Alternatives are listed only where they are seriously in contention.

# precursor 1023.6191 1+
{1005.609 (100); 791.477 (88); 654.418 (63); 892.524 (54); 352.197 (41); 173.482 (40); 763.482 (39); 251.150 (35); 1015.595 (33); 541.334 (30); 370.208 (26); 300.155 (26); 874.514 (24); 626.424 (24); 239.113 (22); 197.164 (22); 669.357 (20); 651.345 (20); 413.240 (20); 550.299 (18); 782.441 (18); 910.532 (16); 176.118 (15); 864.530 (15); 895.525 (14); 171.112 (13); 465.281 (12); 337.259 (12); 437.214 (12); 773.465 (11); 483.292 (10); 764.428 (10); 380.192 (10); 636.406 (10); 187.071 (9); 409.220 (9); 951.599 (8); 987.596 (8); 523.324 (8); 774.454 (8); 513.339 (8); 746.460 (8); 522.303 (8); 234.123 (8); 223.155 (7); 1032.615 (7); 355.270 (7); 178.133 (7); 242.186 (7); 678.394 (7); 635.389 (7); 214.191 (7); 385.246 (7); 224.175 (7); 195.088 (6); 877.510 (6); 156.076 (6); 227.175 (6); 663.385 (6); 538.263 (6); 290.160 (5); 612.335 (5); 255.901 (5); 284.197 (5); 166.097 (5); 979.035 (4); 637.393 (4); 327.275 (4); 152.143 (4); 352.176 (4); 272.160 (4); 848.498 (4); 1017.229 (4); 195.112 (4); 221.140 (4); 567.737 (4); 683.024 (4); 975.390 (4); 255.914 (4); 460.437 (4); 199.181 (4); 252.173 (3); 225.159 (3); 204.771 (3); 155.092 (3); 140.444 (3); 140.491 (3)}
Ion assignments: precursor-H2O 1005.609; b7 791.477; b6 654.418; b8 892.524; y3-H2O 352.197; a7 763.482; LH internal 251.150; b5 541.334; y3 370.208; LGE internal 300.155; b8-H2O 874.514; a6 626.424; HT internal 239.113; y6 669.357; y6-H2O 651.345; LLGE internal 413.240; y7 782.441; a8 864.530; y8 895.525; LG internal 171.112; y4-H2O 465.281; GELH internal 437.214; b7-H2O 773.465; y4 483.292; y7-H2O 764.428; ELH internal 380.192; b6-H2O 636.406; GE internal 187.071; b5-H2O 523.324; b7-NH3 774.454; a5 513.339; LH-CO internal 223.155; b3 355.270; b2 242.186; a2 214.191; y8-H2O 877.510; LL internal 227.175; y5 612.335; LLG internal 284.197; b6-NH3 637.393; a3 327.275; LL-CO internal 199.181
Peptide call: KLLGELHTL
Probability: 0.99
Mods: none
Monoisotopic mass: 1022.6124 Da
Error: -0.6 ppm
Bonds covered: 8 of 8
Protein: Pericentriolar material 1 protein (PCM1, Q15154)

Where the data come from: Sample organism: Homo sapiens. Sample conditions: run type: fraction series; strain: SK-N-MC expressing HLA-A*02:01; material: cells; health: Ewing sarcoma; treatment: interferon gamma; dose: 100 IU/mL; time: 24 h; extract: HLA class I peptides (bb7.2 immunoprecipitation); fraction: 3. Sample preparation did not include digestion with a protease. Recorded with HCD fragmentation (instrument: Orbitrap Fusion).